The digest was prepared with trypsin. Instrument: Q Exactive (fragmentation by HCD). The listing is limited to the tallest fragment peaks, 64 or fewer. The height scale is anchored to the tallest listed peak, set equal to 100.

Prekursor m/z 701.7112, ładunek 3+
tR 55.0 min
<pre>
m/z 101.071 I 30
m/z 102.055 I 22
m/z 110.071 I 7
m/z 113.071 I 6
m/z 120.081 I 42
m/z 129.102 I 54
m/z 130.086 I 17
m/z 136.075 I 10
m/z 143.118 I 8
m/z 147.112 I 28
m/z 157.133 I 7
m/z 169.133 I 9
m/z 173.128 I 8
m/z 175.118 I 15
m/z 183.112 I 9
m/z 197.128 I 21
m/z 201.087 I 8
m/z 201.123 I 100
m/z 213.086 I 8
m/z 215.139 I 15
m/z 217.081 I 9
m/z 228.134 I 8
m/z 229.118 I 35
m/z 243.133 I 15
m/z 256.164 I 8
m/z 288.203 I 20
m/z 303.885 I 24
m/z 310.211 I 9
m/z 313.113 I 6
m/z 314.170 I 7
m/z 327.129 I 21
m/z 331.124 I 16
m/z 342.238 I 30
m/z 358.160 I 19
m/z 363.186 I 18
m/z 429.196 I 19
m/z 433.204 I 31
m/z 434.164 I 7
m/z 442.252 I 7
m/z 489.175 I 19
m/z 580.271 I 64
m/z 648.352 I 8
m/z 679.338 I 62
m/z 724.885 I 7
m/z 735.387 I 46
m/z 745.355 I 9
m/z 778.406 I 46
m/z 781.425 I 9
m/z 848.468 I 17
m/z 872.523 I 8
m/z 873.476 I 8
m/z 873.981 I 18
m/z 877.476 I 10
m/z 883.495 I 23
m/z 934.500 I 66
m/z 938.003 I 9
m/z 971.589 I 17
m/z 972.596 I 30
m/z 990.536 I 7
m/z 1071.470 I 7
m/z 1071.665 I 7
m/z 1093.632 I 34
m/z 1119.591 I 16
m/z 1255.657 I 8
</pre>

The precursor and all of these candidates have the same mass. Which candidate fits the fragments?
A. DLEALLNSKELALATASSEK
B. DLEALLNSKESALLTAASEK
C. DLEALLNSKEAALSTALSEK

C (DLEALLNSKEAALSTALSEK). Matched b and y ions stand at 12 for A, 11 for B and 15 for C.

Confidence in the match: 0.99
Matched peaks:
imm. E	102.055
y(1)-H2O	129.102
y(1)-NH3	130.086
y(1)	147.112
a(2)	201.123
b(2)	229.118
internal-AAL	256.164
internal-LEA	314.170
b(3)	358.160
y(3)	363.186
b(4)	429.196
y(6)	648.352
y(14)^2	724.885
y(7)	735.387
y(15)^2	781.425
y(8)	848.468
y(17)^2	873.476
y(18)^2	938.003
y(10)	990.536
y(11)	1119.591
b(12)	1255.657